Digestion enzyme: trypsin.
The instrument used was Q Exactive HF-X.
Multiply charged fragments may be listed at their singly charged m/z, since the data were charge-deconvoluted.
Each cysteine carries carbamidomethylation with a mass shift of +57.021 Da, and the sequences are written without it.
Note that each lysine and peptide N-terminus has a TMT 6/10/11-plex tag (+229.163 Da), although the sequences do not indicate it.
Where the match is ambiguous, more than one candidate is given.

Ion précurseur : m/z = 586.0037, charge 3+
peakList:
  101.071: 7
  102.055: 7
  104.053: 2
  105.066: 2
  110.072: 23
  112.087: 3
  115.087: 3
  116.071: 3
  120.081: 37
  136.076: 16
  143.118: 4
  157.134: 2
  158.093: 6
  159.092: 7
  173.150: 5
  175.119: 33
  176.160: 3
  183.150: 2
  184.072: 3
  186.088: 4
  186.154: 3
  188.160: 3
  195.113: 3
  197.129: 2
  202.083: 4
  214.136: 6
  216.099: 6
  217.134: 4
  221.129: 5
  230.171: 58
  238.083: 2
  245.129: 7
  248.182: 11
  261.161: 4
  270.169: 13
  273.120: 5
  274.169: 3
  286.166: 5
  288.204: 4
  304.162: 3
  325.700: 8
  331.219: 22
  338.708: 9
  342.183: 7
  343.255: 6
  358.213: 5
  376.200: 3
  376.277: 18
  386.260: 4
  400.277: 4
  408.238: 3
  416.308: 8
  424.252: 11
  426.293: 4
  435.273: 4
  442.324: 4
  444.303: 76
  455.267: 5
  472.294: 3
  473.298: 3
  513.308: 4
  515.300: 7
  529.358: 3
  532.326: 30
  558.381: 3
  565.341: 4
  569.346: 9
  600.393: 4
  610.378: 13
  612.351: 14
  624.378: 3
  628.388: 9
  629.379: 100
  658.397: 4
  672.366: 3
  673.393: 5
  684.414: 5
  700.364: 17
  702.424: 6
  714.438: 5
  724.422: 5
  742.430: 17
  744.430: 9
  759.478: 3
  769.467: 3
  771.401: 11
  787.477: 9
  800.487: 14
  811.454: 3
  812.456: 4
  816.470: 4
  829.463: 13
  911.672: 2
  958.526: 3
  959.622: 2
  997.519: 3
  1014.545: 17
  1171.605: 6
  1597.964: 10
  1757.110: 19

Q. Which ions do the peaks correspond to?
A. 629.38 -> y5; 444.30 -> b2; 230.17 -> whole tag; 120.08 -> imm(F); 175.12 -> y1; 532.33 -> y4; 331.22 -> b1; 742.43 -> b5; 1014.55 -> b8; 612.35 -> y5-NH3; 610.38 -> b4-H2O; 829.46 -> b6; 628.39 -> b4; 416.31 -> a2; 342.18 -> int(PPF); 515.30 -> y4-NH3; 245.13 -> int(PF); 101.07 -> imm(Q); 158.09 -> y1-NH3; 216.10 -> int(SQ); 273.12 -> int(SQG); 714.44 -> a5; 724.42 -> b5-H2O; 455.27 -> int(IPPF); 358.21 -> int(PFL); 261.16 -> int(FL); 600.39 -> a4; 426.29 -> b2-H2O; 288.20 -> y2; 217.13 -> int(PF-CO); 435.27 -> y3; 186.09 -> int(QG); 202.08 -> int(SN); 195.11 -> int(PP); 811.45 -> b6-H2O; 112.09 -> imm(R-NH3); 997.52 -> b8-NH3; 184.07 -> int(SN-H2O)

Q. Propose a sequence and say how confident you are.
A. TLPSNSQGIPPFLR, 0.99

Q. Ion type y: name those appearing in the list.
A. y1, y2, y3, y4 and y5.